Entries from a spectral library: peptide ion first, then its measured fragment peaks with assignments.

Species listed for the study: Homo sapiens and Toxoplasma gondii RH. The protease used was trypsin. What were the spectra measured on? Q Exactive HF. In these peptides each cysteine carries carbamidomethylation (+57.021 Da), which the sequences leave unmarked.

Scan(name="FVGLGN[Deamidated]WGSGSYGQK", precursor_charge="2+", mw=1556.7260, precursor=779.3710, moz=[120.081, 129.103, 136.076, 175.120, 185.165, 201.124, 213.160, 219.150, 247.145, 251.103, 279.098, 304.166, 332.198, 342.204, 382.209, 495.257, 504.286, 550.293, 555.275, 572.222, 577.292, 582.292, 623.288, 628.339, 635.285, 639.309, 654.332, 657.351, 670.325, 687.348, 689.378, 700.354, 708.344, 711.354, 726.342, 746.873, 750.347, 752.428, 760.379, 766.338, 783.363, 811.375, 818.432, 859.462, 892.347, 915.463, 922.442, 923.986, 945.403, 952.430, 964.473, 969.446, 977.476, 979.515, 988.022, 998.482, 1030.411, 1038.467, 1084.476, 1100.446, 1124.491, 1141.494, 1214.527, 1311.590], int=[9, 5, 5, 6, 8, 4, 6, 16, 8, 7, 3, 19, 5, 5, 4, 11, 5, 4, 4, 4, 4, 7, 3, 4, 5, 18, 5, 7, 4, 9, 4, 4, 5, 7, 29, 5, 7, 5, 7, 5, 100, 6, 16, 11, 22, 10, 10, 19, 7, 7, 12, 98, 21, 11, 26, 13, 40, 10, 51, 32, 13, 89, 16, 47], label=["immonium F", "y1-H2O", "immonium Y", "", "", "", "", "a2", "b2", "internal-SY", "", "b3", "y3", "", "", "y4", "", "", "", "", "", "y5", "", "", "", "y6", "", "", "", "", "", "", "", "", "y7", "", "", "", "", "y8-NH3", "y8", "", "", "", "", "", "", "", "", "y9-NH3", "", "y9", "", "", "", "", "", "", "y10", "", "", "y11", "", "y13"])
Certainty: very high

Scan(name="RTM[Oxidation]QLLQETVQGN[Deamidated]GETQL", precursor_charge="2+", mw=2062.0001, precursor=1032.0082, moz=[230.114, 242.150, 243.134, 341.113, 344.184, 361.208, 442.157, 454.228, 460.167, 470.154, 535.183, 550.286, 553.195, 570.211, 571.201, 582.336, 588.228, 591.278, 618.340, 646.332, 662.293, 677.359, 681.242, 695.420, 698.277, 701.356, 719.322, 721.035, 731.425, 759.421, 790.441, 795.482, 811.362, 823.480, 829.367, 847.380, 887.471, 924.528, 952.526, 957.476, 962.379, 978.689, 1013.480, 1016.522, 1025.572, 1053.564, 1090.581, 1099.550, 1117.573, 1124.647, 1147.567, 1152.639, 1188.643, 1216.643, 1248.654, 1252.687, 1263.661, 1280.697, 1316.689, 1319.672, 1337.715, 1344.695, 1401.701, 1452.743], int=[5, 7, 4, 6, 4, 3, 4, 3, 4, 3, 4, 4, 9, 10, 5, 3, 8, 4, 4, 14, 3, 6, 4, 5, 5, 6, 16, 4, 7, 30, 4, 4, 8, 13, 10, 7, 30, 9, 22, 6, 5, 5, 11, 44, 9, 17, 5, 8, 22, 43, 6, 38, 45, 82, 16, 36, 8, 85, 23, 23, 26, 100, 16, 12], label=["internal-TQ", "y2-H2O", "y2-NH3", "", "y3-NH3", "y3", "", "", "", "", "", "b9-H2O 2+", "", "", "", "b5-CH4SO", "", "", "a5", "b5", "y6", "", "", "b6-CH4SO", "", "b12 2+", "y7", "", "a6", "b6", "", "", "", "b7-CH4SO", "y8-H2O", "y8", "b7", "", "b8-CH4SO", "", "", "", "", "b8", "", "b9-CH4SO", "", "b9-H2O", "b9", "", "", "b10-CH4SO", "a10", "b10", "", "", "", "b11-CH4SO", "", "", "b12-CH4SO", "b11", "b12", "b13-CH4SO"])
Certainty: high

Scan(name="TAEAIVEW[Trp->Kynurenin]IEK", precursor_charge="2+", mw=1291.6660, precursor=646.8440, moz=[110.072, 120.081, 129.103, 136.076, 145.098, 147.113, 157.134, 173.093, 175.120, 187.108, 213.161, 229.118, 242.150, 249.160, 258.145, 272.173, 276.156, 292.131, 300.191, 302.138, 320.125, 370.697, 373.171, 389.239, 413.240, 419.192, 433.210, 442.276, 484.207, 532.275, 541.293, 562.288, 579.317, 593.322, 603.318, 623.305, 635.343, 637.329, 639.306, 666.304, 676.391, 679.304, 690.350, 695.322, 708.356, 711.326, 719.313, 722.345, 727.357, 729.312, 732.353, 740.385, 761.373, 775.405, 790.409, 794.382, 807.427, 860.506, 895.447, 920.512, 951.479, 991.542, 993.536, 1120.585], int=[5, 11, 8, 19, 12, 6, 5, 16, 13, 5, 5, 7, 6, 5, 6, 9, 7, 5, 5, 15, 7, 7, 11, 10, 5, 10, 5, 7, 6, 8, 10, 11, 23, 6, 5, 7, 5, 10, 5, 7, 84, 7, 12, 15, 51, 6, 9, 14, 8, 7, 10, 44, 9, 15, 35, 11, 100, 9, 40, 53, 12, 66, 26, 23], label=["", "", "y1-H2O", "", "a2", "y1", "", "b2", "", "", "internal-IV", "internal-VE", "", "", "y2-H2O", "", "y2", "internal-EW[Trp->Kynurenin]-CO", "", "b3", "internal-EW[Trp->Kynurenin]", "", "b4", "y3", "internal-EAIV", "internal-VEW[Trp->Kynurenin]", "internal-EW[Trp->Kynurenin]I", "", "", "internal-IVEW[Trp->Kynurenin]", "", "y4-NH3", "y4", "", "", "", "", "", "", "", "", "", "y5-H2O", "", "y5", "", "", "", "", "", "", "", "", "", "y6-NH3", "", "y6", "", "", "y7", "", "y8", "", "y9"])
Certainty: high